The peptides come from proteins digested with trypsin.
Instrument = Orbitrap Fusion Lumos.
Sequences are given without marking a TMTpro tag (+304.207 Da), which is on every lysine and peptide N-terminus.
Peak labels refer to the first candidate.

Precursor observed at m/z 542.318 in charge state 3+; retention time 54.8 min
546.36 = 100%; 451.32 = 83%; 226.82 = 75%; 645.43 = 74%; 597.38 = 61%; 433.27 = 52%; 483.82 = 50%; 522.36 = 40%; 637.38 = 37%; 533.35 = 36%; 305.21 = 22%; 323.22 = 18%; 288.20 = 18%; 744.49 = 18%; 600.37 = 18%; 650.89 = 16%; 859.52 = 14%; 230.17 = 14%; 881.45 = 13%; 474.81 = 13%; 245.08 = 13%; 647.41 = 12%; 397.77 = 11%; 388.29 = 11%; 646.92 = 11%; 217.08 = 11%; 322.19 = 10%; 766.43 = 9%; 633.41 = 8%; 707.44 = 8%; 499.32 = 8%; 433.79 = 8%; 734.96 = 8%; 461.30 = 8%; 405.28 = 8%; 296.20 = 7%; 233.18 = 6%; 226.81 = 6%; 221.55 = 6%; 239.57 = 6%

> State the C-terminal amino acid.
The residue is lysine (K).

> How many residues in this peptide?
9 residues.

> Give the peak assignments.
451.32  y1 +K
522.36  y2 +A
637.38  y3 +D
766.43  y4 +E
881.45  y5 +D
433.27  b1 +Q
546.36  b2 +I
645.43  b3 +V
744.49  b4 +V
859.52  b5 +D
405.28  a1
217.08  internal DE-CO
245.08  internal DE
305.21  intact tag

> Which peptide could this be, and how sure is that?
QIVVDEDAK
Reliability: 99%
Other candidates: none close

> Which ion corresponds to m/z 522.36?
Peak at m/z 522.36, assigned y2: the last 2 residues (AK), charge 1+.